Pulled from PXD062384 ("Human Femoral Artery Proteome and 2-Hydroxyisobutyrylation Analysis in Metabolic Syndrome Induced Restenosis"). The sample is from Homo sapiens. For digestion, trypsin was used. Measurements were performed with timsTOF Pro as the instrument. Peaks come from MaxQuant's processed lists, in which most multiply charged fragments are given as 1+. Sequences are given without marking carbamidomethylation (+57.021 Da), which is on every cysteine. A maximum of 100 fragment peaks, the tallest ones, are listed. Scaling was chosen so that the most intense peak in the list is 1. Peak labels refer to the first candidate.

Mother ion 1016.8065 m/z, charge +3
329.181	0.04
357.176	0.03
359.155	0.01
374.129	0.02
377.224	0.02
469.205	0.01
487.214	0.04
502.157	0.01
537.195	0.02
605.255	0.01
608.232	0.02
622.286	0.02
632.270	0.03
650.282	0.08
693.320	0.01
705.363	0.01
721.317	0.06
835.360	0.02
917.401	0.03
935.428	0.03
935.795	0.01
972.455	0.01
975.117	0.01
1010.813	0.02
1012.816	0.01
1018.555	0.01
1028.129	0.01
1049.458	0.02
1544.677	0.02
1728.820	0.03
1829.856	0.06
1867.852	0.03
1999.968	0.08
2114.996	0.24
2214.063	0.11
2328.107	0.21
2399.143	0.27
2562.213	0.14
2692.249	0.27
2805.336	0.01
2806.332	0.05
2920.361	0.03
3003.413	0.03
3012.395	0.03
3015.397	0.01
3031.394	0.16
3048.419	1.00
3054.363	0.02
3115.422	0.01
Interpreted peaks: -
Plausible peptides: no peptide assigned